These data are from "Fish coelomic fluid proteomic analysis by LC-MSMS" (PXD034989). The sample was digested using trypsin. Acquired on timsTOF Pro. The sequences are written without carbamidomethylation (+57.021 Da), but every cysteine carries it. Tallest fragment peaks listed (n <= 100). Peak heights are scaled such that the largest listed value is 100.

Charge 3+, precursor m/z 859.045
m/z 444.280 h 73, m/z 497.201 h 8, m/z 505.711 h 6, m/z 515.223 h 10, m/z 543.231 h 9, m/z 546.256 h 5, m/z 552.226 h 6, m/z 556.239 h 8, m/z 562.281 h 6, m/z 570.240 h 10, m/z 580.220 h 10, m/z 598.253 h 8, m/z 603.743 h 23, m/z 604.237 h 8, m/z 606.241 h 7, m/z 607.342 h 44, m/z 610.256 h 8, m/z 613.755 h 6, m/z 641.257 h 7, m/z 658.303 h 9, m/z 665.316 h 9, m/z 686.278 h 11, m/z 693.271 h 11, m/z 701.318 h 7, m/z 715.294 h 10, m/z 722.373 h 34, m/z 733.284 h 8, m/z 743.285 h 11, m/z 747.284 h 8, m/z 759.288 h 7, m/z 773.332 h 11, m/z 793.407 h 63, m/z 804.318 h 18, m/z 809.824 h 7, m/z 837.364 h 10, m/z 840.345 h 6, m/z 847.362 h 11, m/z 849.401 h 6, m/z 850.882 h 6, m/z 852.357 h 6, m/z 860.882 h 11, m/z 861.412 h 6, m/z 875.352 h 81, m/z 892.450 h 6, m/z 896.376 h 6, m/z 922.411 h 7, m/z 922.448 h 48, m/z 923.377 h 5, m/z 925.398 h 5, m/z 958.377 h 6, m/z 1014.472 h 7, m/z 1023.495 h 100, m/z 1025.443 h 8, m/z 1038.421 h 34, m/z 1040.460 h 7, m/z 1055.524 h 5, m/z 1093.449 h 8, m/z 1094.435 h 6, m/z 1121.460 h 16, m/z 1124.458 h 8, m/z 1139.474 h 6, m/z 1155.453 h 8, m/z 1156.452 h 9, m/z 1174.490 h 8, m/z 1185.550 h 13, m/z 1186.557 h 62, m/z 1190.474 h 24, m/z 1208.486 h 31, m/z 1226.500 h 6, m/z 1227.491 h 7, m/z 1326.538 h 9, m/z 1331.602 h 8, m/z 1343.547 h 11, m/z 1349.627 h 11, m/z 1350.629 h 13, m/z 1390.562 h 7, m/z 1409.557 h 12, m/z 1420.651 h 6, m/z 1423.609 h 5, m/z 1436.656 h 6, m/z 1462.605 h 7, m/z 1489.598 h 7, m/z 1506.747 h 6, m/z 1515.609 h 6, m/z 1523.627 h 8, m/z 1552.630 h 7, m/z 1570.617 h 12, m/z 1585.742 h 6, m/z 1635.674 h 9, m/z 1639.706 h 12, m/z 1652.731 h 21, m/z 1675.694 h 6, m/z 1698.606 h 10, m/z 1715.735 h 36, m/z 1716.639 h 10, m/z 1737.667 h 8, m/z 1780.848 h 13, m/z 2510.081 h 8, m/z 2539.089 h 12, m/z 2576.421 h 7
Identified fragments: 444.28 y4; 570.24 b10++; 604.24 b5; 607.34 y5; 613.76 b11++; 686.28 b12-H2O++; 722.37 y6; 733.28 b6; 793.41 y7; 804.32 b7; 847.36 a8; 850.88 y14++; 875.35 b8; 922.45 y8; 1023.50 y9; 1038.42 b9; 1121.46 b10-H2O; 1139.47 b10; 1186.56 y10; 1208.49 b11-H2O; 1226.50 b11; 1331.60 y11-H2O; 1349.63 y11; 1350.63 y11 iso1; 1436.66 y12; 1552.63 b13; 1635.67 b14-H2O
Peptide matches:
* GCKEEEAAYTSYYTEADYPVTK	0.99
Molecular formula: C113H163N25O42S
Calculated monoisotopic mass: 2574.1108 Da
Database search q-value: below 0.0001
Measured neutral mass: 2574.113 Da